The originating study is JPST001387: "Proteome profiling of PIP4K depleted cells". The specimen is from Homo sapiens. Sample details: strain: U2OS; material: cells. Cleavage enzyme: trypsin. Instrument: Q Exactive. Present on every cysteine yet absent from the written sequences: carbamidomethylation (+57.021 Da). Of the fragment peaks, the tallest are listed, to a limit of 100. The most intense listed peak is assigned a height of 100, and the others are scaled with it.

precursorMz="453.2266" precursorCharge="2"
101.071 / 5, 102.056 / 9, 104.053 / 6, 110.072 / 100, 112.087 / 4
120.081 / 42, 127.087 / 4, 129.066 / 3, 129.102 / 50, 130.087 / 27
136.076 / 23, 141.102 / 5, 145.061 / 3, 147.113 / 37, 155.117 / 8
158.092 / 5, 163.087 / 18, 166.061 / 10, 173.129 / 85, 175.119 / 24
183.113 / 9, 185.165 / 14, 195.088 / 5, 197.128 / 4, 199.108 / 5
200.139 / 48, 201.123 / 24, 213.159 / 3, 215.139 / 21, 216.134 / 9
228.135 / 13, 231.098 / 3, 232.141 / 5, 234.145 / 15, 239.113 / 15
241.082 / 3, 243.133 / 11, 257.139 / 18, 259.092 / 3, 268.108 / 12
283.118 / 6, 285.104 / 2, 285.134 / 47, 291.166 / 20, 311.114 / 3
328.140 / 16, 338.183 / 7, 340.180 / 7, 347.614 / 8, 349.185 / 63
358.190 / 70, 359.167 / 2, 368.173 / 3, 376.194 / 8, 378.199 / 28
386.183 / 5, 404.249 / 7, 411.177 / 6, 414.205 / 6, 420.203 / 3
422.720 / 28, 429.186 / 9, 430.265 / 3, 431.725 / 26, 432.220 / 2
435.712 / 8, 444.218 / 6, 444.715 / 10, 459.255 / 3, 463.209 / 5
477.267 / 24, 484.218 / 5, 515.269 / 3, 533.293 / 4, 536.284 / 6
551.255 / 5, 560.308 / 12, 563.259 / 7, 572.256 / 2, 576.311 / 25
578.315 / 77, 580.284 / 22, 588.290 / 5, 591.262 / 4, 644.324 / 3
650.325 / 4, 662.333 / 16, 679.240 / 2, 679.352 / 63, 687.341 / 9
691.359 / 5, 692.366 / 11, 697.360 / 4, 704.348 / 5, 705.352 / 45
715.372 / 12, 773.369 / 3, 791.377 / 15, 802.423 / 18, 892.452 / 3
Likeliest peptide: [Carbamyl]-FHTVSGSK
Conf.: 0.90
Chemical formula: C39H60N12O13
Theoretical neutral mass: 904.4403 Da
Share of listed intensity explained: 43%
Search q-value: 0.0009
From protein: Heterogeneous nuclear ribonucleoprotein A/B (HNRNPAB, Q99729)
Observed mass: 904.439 Da
Residues whose order the peaks leave open: none
Matched peaks:
imm. H: 110.072
imm. F: 120.081
y1-H2O: 129.102
y1-NH3: 130.087
y1: 147.113
a1: 163.087
y2-H2O: 216.134
y2: 234.145
y3: 291.166
b2: 328.140
internal-HTV: 338.183
y7-H2O++: 349.185
y7++: 358.190
y4: 378.199
b3-H2O: 411.177
b3: 429.186
precursor-H2O++: 444.218
precursor-NH3++: 444.715
y5-H2O: 459.255
y5: 477.267
y6-H2O: 560.308
y6: 578.315
y7-H2O: 697.360
y7: 715.372